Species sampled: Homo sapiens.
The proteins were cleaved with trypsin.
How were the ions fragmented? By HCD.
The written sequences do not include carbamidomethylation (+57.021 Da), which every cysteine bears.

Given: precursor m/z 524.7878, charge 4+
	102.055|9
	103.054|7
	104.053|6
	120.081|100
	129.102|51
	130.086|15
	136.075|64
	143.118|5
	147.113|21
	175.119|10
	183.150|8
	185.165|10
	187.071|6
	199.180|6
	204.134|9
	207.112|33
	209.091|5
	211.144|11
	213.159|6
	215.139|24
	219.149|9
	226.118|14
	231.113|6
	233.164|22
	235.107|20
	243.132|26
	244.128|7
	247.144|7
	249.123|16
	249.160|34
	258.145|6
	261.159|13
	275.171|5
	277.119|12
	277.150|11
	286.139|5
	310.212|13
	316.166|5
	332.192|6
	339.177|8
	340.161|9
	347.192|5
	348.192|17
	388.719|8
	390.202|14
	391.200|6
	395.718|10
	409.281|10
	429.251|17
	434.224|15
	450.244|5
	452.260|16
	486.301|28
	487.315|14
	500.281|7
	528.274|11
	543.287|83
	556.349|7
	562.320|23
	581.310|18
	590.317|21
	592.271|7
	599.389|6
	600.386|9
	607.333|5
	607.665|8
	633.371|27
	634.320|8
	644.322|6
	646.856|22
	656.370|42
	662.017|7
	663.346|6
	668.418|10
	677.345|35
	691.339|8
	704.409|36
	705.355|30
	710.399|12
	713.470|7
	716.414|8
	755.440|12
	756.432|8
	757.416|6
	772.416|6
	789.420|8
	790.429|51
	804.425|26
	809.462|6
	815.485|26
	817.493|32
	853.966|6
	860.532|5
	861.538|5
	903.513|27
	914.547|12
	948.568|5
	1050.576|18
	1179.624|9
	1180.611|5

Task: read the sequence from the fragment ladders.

Precursor record: m/z 524.7878 | charge 4+ | neutral mass 2095.122 Da.

y series, C-terminal residue first, counted from water plus a proton (19.018):
y1 147.113: +128.095 = K
y3 347.192: +200.079 = possibly A + E
y4 434.224: +87.032 = S
y5 562.320: +128.096 = K
y6 677.345: +115.025 = D
y7 790.429: +113.084 = L/I
y8 903.513: +113.084 = L/I
y9 1050.576: +147.063 = F
y10 1179.624: +129.048 = E
Going from the last y ion to the whole peptide (MH+): 916.51 = residues not identified by this step

b ladder from the N-terminus, baseline proton = 1.007:
b2 277.150: +276.143 = possibly L/I + Y
b3 391.200: +114.050 = N
b5 634.320: +243.120 = possibly D + K, or G + W, or R + S
b6 705.355: +71.035 = A
b7 804.425: +99.070 = V

From b 804.425, y 1179.624 and the neutral mass: 113.09 = L/I

What the steps support is <gap 276.143>N<gap 243.120>AVLEFLLDKS<gap 200.079>K; they leave the rest open. Any L could be I.

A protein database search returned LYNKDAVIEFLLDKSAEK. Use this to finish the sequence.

276.143: LY, 276.147 by calculation
243.120: KD, 243.122 by calculation
200.079: AE, 200.080 by calculation
The peptide's calculated mass is 2095.120 Da.

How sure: 0.99
Fragment assignments: 102.055 imm E; 120.081 imm F; 129.102 y1-H2O; 130.086 y1-NH3; 136.075 imm Y; 147.113 y1; 185.165 int. VI-CO; 187.071 int. DA; 213.159 int. VI; 215.139 int. IE-CO; 233.164 int. FL-CO; 243.132 int. IE; 244.128 int. KD; 249.123 int. EF-CO; 249.160 a2; 258.145 y2-H2O; 261.159 int. FL; 277.119 int. EF; 277.150 b2; 286.139 int. DAV; 339.177 y6++; 347.192 y3; 390.202 int. IEF; 391.200 b3; 395.718 y7++; 434.224 y4; 452.260 y8++; 562.320 y5; 581.310 y10-H2O++; 590.317 y10++; 607.333 y16+++; 607.665 b16+++; 634.320 b5; 646.856 y11++; 677.345 y6; 705.355 b6; 710.399 b12++; 772.416 y7-H2O; 789.420 y14++; 790.429 y7; 804.425 b7; 903.513 y8; 1050.576 y9; 1179.624 y10